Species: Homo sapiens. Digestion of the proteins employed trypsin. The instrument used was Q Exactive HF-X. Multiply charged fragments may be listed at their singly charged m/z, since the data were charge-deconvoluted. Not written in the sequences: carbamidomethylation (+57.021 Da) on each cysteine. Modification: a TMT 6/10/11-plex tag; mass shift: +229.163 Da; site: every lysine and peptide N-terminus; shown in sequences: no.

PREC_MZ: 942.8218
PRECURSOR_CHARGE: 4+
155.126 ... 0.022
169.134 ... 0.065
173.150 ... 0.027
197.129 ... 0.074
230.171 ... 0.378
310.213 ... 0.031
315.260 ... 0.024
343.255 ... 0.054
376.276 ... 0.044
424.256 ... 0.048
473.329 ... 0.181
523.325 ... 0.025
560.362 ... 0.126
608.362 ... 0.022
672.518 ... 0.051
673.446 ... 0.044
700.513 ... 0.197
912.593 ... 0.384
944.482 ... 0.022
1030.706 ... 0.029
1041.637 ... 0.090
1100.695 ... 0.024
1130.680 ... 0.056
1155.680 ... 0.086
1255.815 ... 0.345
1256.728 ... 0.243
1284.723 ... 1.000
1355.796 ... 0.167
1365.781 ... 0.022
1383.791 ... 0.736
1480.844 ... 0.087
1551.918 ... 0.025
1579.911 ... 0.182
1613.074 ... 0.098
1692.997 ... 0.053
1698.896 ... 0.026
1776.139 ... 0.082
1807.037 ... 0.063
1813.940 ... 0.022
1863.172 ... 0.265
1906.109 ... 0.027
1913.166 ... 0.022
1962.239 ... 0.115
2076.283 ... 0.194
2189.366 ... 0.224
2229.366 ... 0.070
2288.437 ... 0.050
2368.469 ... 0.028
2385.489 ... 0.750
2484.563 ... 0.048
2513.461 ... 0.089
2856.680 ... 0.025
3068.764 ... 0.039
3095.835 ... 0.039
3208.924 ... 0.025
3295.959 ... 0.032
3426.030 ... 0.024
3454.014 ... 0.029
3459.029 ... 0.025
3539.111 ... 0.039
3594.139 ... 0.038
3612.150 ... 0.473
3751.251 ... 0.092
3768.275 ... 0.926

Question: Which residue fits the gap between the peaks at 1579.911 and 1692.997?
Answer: Spacing 113.086 -> leucine or isoleucine (L/I), residue mass 113.084.

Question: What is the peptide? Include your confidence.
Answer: LKPDEGGEVPVLNVSYKPQKISPK, confident

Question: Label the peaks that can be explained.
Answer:
y1	376.276
y2	473.329
y3	560.362
y4	673.446
y5	1030.706
y7	1255.815
y8	1613.074
y9	1776.139
y10	1863.172
y11	1962.239
y12	2076.283
y13	2189.366
y14	2288.437
y15	2385.489
y16	2484.563
y20	2856.680
y22	3068.764
y23	3426.030
b1	343.255
b2	700.513
b4	912.593
b5	1041.637
b7	1155.680
b8	1284.723
b9	1383.791
b10	1480.844
b11	1579.911
b12	1692.997
b13	1807.037
b14	1906.109
b17	2513.461
b20	3095.835
b21	3208.924
b22	3295.959
y15-NH3	2368.469
b9-H2O	1365.781
a1	315.260
a2	672.518
a8	1256.728
a9	1355.796
a11	1551.918
p	3768.275
VP-CO internal	169.134
VP internal	197.129
PVL internal	310.213
PVLN internal	424.256
PVLNV internal	523.325
SYK internal	608.362
cleaved tag	230.171

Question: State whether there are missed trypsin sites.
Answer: Missed sites: 1, after K20.

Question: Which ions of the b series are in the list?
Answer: b1, b2, b4, b5, b7, b8, b9, b10, b11, b12, b13, b14, b17, b20, b21 and b22.